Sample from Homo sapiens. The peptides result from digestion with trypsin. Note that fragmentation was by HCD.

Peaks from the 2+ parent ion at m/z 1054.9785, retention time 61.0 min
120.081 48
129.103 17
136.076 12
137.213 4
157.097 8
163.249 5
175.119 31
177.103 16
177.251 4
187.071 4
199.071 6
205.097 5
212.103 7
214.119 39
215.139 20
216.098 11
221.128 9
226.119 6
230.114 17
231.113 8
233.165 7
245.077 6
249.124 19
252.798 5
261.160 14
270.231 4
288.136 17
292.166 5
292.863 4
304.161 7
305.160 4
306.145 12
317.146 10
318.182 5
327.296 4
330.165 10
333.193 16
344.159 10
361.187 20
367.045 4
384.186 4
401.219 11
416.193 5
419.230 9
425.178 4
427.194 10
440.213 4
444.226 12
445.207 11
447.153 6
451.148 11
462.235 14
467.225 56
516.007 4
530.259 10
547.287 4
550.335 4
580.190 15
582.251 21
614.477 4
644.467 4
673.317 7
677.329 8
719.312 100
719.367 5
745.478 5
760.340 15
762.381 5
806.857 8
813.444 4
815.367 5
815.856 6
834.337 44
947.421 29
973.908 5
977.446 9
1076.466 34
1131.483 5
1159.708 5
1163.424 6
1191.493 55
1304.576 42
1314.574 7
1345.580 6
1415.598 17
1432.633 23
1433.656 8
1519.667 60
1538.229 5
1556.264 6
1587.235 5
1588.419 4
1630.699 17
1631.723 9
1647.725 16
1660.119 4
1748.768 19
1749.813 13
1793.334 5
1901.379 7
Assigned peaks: F immonium (120.081), a_1 (129.103), Y immonium (136.076), b_1 (157.097), y_1 (175.119), internal GF-CO (177.103), internal GF (205.097), internal TQ-H2O (212.103), b_2 (214.119), internal QS (216.098), internal FT-CO (221.128), internal TQ (230.114), internal FT-H2O (231.113), internal DE (245.077), internal FT (249.124), internal GFT-H2O (288.136), y_2 (304.161), internal GFT (306.145), internal TQS (317.146), a_3 (333.193), internal QSQ (344.159), b_3 (361.187), b_4-H2O (444.226), internal TQSQ (445.207), b_4 (462.235), y_3 (467.225), y_4 (582.251), b_6 (677.329), y_5 (719.312), y_12 2+ (760.340), y_13-H2O 2+ (815.367), y_13-NH3 2+ (815.856), y_6 (834.337), y_7 (947.421), y_8 (1076.466), y_9 (1191.493), y_10 (1304.576), y_11-NH3 (1415.598), y_11 (1432.633), y_12 (1519.667), y_13-NH3 (1630.699), y_13 (1647.725), y_14 (1748.768)
Proposed peptide: (+43.01)-LGFTQSQIDEIDHDYER
Confidence: 0.99
Also possible: none
Formula: C90H133N25O34 | Monoisotopic mass: 2107.9447 Da | Precursor mass error: -1.1 ppm | Matched intensity: 72% | Bonds covered: 16 of 16 | Precursor neutral mass: 2107.942 Da | Residues whose order the peaks leave open: none